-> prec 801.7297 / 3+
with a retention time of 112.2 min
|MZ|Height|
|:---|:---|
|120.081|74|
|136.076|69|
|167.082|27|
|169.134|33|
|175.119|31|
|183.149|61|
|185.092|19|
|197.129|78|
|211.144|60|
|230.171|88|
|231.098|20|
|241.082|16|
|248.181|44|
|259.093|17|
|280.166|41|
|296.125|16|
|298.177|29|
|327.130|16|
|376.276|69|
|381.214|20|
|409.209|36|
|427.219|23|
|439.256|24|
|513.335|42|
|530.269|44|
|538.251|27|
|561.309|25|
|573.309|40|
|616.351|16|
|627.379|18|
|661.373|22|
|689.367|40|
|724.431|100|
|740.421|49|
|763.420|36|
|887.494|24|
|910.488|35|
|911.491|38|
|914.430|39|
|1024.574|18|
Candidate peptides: {"[+229.1629]-SLEGFFIYEEEGSGVPGSNR": "90%"}
Formula: C104[13C]4H160N25[15N]O36; Error: +3.3 ppm; Share of listed intensity explained: 28%; Bonds covered: 5 of 19
Peak assignments:
120.081	immonium F
136.076	immonium Y
175.119	y1
230.171	cleaved tag
530.269	y5
616.351	b4
763.420	b5
910.488	b6
911.491	b6 M+1

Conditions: The sample is from Mus musculus. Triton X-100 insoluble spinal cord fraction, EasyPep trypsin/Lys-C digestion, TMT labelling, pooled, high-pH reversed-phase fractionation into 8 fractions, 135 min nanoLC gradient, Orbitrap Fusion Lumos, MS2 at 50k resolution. Conditions of this sample: material: spinal cord, Triton X-100 insoluble fraction; extract: 0.5% Triton X-100 insoluble fraction. Peptides were produced with trypsin as the protease. Instrument = Orbitrap Fusion Lumos.